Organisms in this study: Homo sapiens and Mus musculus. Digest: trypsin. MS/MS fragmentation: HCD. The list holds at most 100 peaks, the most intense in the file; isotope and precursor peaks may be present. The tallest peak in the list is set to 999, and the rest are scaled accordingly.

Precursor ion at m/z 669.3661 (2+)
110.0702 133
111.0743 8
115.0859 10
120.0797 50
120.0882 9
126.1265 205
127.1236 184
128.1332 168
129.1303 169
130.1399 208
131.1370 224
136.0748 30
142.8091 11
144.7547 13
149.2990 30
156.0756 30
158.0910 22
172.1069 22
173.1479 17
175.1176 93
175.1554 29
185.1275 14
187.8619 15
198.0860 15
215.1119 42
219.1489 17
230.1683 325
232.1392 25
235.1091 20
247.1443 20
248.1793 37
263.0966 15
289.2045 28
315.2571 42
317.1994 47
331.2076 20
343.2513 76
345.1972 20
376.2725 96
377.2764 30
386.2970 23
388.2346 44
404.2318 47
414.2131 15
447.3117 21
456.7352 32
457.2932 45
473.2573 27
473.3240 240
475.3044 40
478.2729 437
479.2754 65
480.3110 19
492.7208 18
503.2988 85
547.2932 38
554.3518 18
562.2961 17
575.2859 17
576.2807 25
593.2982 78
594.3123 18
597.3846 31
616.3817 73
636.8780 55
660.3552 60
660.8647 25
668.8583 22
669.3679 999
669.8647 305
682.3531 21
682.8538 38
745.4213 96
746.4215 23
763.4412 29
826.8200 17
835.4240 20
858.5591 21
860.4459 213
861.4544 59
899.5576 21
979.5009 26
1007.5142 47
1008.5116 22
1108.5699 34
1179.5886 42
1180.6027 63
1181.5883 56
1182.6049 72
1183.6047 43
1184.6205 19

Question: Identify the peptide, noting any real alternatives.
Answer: [TMT6plex]-SSVLEN[Deamidated]FVGR (99%)

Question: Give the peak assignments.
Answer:
* 120.0797 = imm F
* 126.1265 = reporter
* 127.1236 = reporter
* 128.1332 = reporter
* 129.1303 = reporter
* 130.1399 = reporter
* 131.1370 = reporter
* 158.0910 = y1-NH3
* 175.1176 = y1
* 215.1119 = y2-NH3
* 219.1489 = internal-FV-CO
* 230.1683 = tag ion
* 232.1392 = y2
* 247.1443 = internal-FV
* 289.2045 = a1
* 317.1994 = b1
* 331.2076 = y3
* 404.2318 = b2
* 475.3044 = a3
* 478.2729 = y4
* 479.2754 = y4 iso1
* 503.2988 = b3
* 576.2807 = y5-NH3
* 593.2982 = y5
* 616.3817 = b4
* 660.3552 = precursor-H2O²⁺
* 745.4213 = b5
* 746.4215 = b5 iso1
* 835.4240 = y7
* 860.4459 = b6
* 861.4544 = b6 iso1
* 1007.5142 = b7
* 1008.5116 = b7 iso1

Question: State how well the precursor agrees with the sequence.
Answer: We calculate m/z 669.3668, so the error is -1.0 ppm.